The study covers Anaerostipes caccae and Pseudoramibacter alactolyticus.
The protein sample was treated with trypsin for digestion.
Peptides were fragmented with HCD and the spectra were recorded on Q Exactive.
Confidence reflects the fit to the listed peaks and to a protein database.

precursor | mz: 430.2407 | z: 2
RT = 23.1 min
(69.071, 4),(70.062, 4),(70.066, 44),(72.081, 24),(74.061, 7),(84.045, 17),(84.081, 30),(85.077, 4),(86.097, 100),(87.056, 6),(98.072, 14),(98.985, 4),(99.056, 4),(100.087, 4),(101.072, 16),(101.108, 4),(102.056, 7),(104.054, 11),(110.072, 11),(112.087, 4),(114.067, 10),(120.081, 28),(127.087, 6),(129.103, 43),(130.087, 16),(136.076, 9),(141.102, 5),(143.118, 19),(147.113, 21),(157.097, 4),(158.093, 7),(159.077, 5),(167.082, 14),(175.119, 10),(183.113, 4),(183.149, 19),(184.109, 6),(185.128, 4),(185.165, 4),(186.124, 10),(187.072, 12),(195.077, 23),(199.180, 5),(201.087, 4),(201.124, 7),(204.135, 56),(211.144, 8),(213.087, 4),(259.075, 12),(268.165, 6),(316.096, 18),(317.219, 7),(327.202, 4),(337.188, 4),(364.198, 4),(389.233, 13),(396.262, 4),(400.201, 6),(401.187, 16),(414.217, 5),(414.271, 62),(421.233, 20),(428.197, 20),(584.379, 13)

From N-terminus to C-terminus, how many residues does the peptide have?
A total of 8 residues.

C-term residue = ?
Lysine (K)

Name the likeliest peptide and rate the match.
1) QM(+15.99)GIPIGK [0.99]

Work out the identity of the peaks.
imm P at 70.066 | imm Q-NH3 at 84.045 | imm K-NH3 at 84.081 | imm L/I at 86.097 | a(1) at 101.072 | imm K at 101.108 | imm M at 104.054 | y(1)-H2O at 129.103 | y(1)-NH3 at 130.087 | y(1) at 147.113 | int. IP-CO at 183.149 | y(2)-H2O at 186.124 | y(2) at 204.135 | int. IP at 211.144 | b(2)-NH3 at 259.075 | int. GIP at 268.165 | b(3)-NH3 at 316.096 | y(3) at 317.219 | y(4)-H2O at 396.262 | y(4) at 414.271 | precursor-H2O^2 at 421.233 | b(4)-H2O at 428.197 | y(6) at 584.379

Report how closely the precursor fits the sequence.
With a calculated m/z of 430.2389, the error comes to +4.1 ppm.

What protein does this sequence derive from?
Threonine synthase (thrC, B0MBY8, Anaerostipes caccae), residues 280 to 287.